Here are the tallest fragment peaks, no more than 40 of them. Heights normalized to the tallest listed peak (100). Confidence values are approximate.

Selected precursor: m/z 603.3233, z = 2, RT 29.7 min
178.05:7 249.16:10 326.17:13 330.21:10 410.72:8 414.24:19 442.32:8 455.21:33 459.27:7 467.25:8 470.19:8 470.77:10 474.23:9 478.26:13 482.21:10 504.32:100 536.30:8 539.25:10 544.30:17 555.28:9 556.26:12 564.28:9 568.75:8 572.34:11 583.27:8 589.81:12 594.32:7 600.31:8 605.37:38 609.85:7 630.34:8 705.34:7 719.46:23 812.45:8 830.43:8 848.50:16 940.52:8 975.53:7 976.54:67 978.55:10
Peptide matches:
* TQEELTPLFK - fairly confident
PTMs: none | Mass error: -1.6 ppm | Bond coverage: 3 of 9 | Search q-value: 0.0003 | Protein: Apolipoprotein A-II (JEQ12_001099, A0A6P3E7G9) | Location: 68-77 | Taxon: Ovis aries
Marked peaks:
mz,ion
470.19,b4-H2O+
504.32,y4+
583.27,b5-H2O+
594.32,precursor-H2O++
605.37,y5+
976.54,y8+

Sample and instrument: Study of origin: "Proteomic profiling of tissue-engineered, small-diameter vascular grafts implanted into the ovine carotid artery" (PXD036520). Origin (species): Ovis aries. The digesting enzyme was trypsin. For these measurements the instrument was timsTOF Pro.